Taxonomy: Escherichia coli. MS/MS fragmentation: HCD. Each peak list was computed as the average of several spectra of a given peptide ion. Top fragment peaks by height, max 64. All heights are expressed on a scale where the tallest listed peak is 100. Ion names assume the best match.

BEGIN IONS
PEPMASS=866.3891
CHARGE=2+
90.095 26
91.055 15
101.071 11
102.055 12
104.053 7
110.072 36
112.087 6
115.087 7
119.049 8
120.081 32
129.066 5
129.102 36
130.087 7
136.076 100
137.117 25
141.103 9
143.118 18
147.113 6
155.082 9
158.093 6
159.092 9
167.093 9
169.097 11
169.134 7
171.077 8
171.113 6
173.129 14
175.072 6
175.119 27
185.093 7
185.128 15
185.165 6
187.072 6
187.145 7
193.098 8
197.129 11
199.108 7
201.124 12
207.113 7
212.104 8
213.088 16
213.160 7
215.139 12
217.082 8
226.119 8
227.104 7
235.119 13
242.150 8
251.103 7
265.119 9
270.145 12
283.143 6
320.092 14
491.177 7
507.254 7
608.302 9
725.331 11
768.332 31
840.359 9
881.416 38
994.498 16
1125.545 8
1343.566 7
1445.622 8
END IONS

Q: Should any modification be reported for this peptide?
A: Yes, record carbamidomethylation on C10.

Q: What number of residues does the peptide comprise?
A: 16 residues.

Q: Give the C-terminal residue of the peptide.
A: Arginine, symbol R.

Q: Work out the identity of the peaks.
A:
  881.42 y8
  768.33 y7
  175.12 y1
  994.50 y9
  320.09 int. TDC
  270.15 b3-H2O
  608.30 y6
  1125.55 y10
  104.05 M immonium
  1343.57 y12
  507.25 y5
  158.09 y1-NH3
  112.09 R-NH3 immonium
  175.07 b2

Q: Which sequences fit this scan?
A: SSITDCMIIC[+57.0215]TGTSSR, confident

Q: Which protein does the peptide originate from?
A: Ribosomal silencing factor RsfS (rsfS, P0AAT6), residues 31 to 46.

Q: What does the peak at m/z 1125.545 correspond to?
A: At m/z 1125.545: y10, corresponding to the last 10 residues (MIICTGTSSR), charge 1+.